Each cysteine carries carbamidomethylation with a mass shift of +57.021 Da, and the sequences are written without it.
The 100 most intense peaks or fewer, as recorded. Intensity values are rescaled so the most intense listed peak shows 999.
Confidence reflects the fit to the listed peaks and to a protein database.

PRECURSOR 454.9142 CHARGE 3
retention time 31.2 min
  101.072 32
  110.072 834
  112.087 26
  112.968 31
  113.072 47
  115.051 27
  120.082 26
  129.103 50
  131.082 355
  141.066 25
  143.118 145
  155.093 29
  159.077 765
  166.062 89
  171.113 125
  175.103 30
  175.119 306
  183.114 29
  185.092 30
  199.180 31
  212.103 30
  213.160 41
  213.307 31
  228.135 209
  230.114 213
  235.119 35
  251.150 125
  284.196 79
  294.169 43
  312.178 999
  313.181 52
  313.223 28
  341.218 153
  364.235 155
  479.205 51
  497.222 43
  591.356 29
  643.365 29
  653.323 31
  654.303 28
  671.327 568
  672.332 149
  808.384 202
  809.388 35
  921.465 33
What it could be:
- TGAVLIHPFDHR, probability 0.99
PTMs: none
Theoretical neutral mass: 1361.7204 Da
Matched intensity: 90%
Observed mass: 1361.721 Da
Order not shown by the fragments: T1-G2, V4-L5, P8-D10
Assignments:
110.072 → immonium H
112.087 → immonium R-NH3
120.082 → immonium F
131.082 → a2
141.066 → b2-H2O
143.118 → int(AV-CO)
159.077 → b2
171.113 → int(AV)
175.119 → y1
212.103 → b3-H2O
213.160 → int(VL)
228.135 → int(GAV)
230.114 → b3
235.119 → int(HP)
251.150 → int(IH)
284.196 → int(AVL)
294.169 → y2-H2O
312.178 → y2
313.181 → y2 isotope
341.218 → int(GAVL)
364.235 → int(LIH)
654.303 → y5-NH3
671.327 → y5
672.332 → y5 isotope
808.384 → y6
809.388 → y6 isotope
921.465 → y7

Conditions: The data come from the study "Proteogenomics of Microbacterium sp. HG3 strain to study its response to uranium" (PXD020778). The sample was prepared from Microbacterium sp. Recorded for this sample: strain: HG3. Digest: trypsin. MS used: Q Exactive HF.